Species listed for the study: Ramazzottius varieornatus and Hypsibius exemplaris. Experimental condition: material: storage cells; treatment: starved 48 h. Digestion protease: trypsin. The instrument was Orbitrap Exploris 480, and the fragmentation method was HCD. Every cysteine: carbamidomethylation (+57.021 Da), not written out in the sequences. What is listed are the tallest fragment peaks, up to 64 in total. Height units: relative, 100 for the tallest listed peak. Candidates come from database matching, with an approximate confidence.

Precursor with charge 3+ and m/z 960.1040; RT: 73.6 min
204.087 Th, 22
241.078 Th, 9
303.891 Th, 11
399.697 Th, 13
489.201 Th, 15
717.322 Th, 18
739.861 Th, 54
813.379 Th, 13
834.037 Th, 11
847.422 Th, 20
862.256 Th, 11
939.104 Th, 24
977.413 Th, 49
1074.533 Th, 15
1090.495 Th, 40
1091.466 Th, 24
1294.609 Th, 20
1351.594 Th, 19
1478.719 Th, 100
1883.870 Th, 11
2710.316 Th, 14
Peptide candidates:
1) TPSNM(ox)AVMEIYM(ox)PSGYQVDEEQAKK (confidence 80%)
2) TPSNMAVM(ox)EIYM(ox)PSGYQVDEEQAKK (confidence 5%)
Protein match: TEP1-F (RvY_13322, A0A1D1VMF5)
Precursor neutral mass: 2877.290 Da
Identified fragments, assuming the first:
204.087 Th, 22 (unassigned)
241.078 Th, 9 (unassigned)
303.891 Th, 11 (unassigned)
399.697 Th, 13 (unassigned)
489.201 Th, 15 (unassigned)
717.322 Th, 18 (b7)
739.861 Th, 54 (y13(2+))
813.379 Th, 13 (y14(2+))
834.037 Th, 11 (unassigned)
847.422 Th, 20 (y7)
862.256 Th, 11 (unassigned)
939.104 Th, 24 (unassigned)
977.413 Th, 49 (b9)
1074.533 Th, 15 (y9)
1090.495 Th, 40 (b10)
1091.466 Th, 24 (unassigned)
1294.609 Th, 20 (y11)
1351.594 Th, 19 (unassigned)
1478.719 Th, 100 (y13)
1883.870 Th, 11 (y16-H2O)
2710.316 Th, 14 (unassigned)